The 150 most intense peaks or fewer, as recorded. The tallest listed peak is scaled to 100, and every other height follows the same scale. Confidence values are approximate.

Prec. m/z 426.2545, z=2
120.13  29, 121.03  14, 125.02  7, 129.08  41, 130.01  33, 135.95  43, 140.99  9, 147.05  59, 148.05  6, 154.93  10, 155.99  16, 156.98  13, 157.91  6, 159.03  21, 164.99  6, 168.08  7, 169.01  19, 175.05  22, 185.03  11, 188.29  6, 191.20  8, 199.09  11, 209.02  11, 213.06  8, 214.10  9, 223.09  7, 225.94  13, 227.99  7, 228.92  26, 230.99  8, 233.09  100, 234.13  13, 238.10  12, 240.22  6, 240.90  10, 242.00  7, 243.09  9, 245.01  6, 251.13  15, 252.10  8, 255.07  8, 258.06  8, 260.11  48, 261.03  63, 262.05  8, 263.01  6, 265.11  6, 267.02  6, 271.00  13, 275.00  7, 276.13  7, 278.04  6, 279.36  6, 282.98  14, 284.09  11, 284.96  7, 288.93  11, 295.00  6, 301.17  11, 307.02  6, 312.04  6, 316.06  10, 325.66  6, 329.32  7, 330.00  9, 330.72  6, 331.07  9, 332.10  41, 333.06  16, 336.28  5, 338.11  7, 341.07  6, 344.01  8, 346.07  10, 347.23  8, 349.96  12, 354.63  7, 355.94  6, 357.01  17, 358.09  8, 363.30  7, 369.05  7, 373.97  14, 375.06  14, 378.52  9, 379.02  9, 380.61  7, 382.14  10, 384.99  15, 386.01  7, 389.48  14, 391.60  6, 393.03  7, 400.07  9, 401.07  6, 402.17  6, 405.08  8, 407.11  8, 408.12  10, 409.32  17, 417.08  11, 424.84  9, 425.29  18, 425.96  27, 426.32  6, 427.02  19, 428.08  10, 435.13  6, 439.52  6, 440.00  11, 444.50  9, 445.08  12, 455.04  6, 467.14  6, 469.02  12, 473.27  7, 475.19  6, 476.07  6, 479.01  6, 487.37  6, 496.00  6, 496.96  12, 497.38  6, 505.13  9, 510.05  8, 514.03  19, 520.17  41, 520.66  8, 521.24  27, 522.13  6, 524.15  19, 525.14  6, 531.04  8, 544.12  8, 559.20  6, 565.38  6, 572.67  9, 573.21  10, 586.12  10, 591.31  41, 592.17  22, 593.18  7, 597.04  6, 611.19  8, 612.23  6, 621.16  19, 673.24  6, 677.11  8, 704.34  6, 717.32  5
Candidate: FIAPYIK (confidence 95%)
PTMs: none
Explained intensity: 27%
Backbone bonds with an ion: 5 of 6
Source protein: Methyltransferase type 11 (Tery_1357, Q116A4)
Position in protein: 52-58
Taxon: Trichodesmium erythraeum
Measured neutral mass: 850.494 Da
Order not shown by the fragments: P4-Y5
Ion assignments: y1 at 147.05, y2 at 260.11, y4 at 520.17, y5 at 591.31, y6 at 704.34, b2 at 261.03, b3 at 332.10, y1-H2O at 129.08, a2 at 233.09, b2-H2O or y2-NH3 at 243.09, precursor-H2O++ at 417.08, immonium Y at 135.95

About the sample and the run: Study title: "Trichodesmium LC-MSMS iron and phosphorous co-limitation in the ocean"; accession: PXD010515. The biological material was derived from Trichodesmium erythraeum IMS101. Sample conditions: strain: IMS101. Digested with trypsin. The measurements were made on Orbitrap Fusion. Expect fragment mass errors of up to 0.5 m/z.